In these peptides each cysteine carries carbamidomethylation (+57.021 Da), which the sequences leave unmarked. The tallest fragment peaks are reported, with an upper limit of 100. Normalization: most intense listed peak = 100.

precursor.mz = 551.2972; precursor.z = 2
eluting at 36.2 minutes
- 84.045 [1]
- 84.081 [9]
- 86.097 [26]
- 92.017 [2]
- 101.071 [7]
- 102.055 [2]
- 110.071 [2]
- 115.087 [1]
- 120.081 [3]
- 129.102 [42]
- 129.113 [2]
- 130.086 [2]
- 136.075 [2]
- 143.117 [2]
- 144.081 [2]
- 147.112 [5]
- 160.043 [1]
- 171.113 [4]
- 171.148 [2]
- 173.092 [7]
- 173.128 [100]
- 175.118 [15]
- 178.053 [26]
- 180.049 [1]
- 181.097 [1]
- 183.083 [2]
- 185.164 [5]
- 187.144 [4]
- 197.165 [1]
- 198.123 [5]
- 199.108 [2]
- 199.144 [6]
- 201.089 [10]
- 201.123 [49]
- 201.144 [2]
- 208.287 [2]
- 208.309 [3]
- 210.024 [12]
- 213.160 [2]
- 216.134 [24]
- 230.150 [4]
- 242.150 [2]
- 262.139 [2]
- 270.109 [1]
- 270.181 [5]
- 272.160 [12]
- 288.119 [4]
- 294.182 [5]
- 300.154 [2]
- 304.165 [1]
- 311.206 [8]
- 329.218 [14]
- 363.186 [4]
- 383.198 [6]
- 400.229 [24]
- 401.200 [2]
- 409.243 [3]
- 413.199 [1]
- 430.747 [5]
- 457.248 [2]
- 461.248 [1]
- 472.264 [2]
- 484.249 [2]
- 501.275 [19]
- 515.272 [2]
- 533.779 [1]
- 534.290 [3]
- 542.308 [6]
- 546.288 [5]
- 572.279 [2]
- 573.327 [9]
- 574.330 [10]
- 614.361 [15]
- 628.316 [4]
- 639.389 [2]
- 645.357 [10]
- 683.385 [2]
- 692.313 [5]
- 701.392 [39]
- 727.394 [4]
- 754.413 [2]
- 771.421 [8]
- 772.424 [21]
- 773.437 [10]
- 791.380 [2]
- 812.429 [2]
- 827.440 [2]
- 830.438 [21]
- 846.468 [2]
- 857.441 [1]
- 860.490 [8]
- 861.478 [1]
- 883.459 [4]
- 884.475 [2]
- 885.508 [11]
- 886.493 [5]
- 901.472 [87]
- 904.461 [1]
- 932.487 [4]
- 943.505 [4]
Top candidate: TVAESLTPGAR
Conf.: 99%
Calculated mass: 1100.5826 Da | Intensity explained: 52% | Bond coverage: 7 of 10 | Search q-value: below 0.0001 | Protein match: Coenzyme F420-dependent N5,N10-methenyltetrahydromethanopterin reductase (RAM_40880, A0A9R0P5E0)
Peak identities: 175.118 [y(1) +R]; 400.229 [y(4) +PGA]; 501.275 [y(5) +T]; 614.361 [y(6) +L]; 701.392 [y(7) +S]; 830.438 [y(8) +E]; 901.472 [y(9) +A]; 201.123 [b(2) +TV]; 272.160 [b(3) +A]; 401.200 [b(4) +E]; 484.249 [y(5)-NH3]; 683.385 [y(7)-H2O]; 812.429 [y(8)-H2O]; 883.459 [y(9)-H2O]; 173.128 [a(2)]; 143.117 [int VA-CO]; 171.113 [int VA]; 181.097 [int TP-H2O]; 199.108 [int TP]; 270.109 [int AES-H2O]; 288.119 [int AES]; 300.154 [int VAE]; 84.045 [Imm-E-H2O]; 86.097 [Imm-L/I]; 102.055 [Imm-E]; 129.113 [Imm-R]

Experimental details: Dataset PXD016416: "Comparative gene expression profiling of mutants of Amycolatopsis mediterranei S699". Source organism: Amycolatopsis mediterranei S699. The sample: material: cells. The protease used was trypsin. Run on Q Exactive.